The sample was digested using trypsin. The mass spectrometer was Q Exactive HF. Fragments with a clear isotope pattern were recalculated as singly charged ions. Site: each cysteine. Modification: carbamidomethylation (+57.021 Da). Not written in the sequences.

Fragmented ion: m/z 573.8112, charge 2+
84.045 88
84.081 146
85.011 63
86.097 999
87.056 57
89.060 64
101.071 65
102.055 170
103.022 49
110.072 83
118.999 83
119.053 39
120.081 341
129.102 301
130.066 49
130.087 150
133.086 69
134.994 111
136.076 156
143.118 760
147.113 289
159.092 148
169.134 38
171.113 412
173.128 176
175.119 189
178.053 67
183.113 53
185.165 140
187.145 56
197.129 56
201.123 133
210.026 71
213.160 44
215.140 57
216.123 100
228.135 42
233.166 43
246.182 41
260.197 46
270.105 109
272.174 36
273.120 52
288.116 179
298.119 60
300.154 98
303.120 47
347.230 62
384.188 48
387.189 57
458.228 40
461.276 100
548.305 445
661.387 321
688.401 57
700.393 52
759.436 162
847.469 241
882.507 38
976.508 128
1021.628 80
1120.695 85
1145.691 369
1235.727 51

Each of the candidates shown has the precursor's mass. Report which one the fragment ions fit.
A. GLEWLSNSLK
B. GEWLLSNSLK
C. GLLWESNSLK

A, GLEWLSNSLK.

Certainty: 99%
Ion assignments:
147.11	y1
260.20	y2
347.23	y3
461.28	y4
548.31	y5
661.39	y6
847.47	y7
976.51	y8
171.11	b2
300.15	b3
129.10	y1-H2O
130.09	y1-NH3
143.12	a2
173.13	int. LS-CO
183.11	int. LS-H2O
201.12	int. LS
84.05	Imm-E-H2O
84.08	Imm-K-NH3
86.10	Imm-L/I
87.06	Imm-N
102.06	Imm-E
159.09	Imm-W